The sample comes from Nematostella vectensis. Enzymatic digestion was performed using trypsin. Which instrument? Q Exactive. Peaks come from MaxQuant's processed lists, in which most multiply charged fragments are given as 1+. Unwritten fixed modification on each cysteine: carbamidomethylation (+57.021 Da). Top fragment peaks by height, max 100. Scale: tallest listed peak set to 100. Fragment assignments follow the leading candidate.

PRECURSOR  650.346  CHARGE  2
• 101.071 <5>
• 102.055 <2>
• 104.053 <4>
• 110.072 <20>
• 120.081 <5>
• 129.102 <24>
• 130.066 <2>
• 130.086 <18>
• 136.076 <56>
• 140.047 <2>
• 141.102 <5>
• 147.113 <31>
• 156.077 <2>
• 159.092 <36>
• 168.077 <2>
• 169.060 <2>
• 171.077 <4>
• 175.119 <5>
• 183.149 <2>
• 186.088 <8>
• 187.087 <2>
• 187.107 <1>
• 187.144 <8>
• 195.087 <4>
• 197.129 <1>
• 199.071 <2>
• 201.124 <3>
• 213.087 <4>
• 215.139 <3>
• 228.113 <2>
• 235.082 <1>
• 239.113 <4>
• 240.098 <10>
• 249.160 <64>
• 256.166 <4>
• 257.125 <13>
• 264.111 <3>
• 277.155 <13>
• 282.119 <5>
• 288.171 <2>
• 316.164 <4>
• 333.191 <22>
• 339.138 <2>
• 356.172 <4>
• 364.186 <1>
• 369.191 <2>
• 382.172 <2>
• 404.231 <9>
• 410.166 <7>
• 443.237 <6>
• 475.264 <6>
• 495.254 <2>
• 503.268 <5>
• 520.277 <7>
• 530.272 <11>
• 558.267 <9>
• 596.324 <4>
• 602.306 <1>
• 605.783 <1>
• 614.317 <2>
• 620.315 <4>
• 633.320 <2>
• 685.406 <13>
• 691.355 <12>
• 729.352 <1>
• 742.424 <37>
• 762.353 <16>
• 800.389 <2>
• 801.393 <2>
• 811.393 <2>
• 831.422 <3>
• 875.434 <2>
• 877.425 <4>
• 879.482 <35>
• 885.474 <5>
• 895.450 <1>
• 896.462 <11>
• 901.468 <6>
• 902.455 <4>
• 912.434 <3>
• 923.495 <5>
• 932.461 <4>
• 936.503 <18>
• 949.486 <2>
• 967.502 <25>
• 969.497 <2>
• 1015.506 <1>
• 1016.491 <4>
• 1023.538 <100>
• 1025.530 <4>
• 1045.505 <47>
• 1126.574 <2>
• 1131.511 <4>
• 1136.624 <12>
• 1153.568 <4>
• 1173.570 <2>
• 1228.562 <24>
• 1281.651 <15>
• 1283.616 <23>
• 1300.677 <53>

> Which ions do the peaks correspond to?
147.113  y1 +K
333.191  y2 +W
404.231  y3 +A
475.264  y4 +A
685.406  y6 +PL
742.424  y7 +G
879.482  y8 +H
936.503  y9 +G
1023.538  y10 +S
1136.624  y11 +I
277.155  b2 +YI
364.186  b3 +S
558.267  b5 +GH
896.462  b9
967.502  b10 +A
1153.568  b11 +W
129.102  y1-H2O
130.086  y1-NH3
316.164  y2-NH3
503.268  y10-H2O 2+
949.486  b10-H2O
249.160  a2
530.272  a5
195.087  internal GH
201.124  internal IS
256.166  internal LAA
264.111  internal SGH-H2O
282.119  internal SGH
339.138  internal SGHG
110.072  imm. H
136.076  imm. Y
159.092  imm. W

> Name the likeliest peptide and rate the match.
YISGHGPLAAWK (near certain, 99%)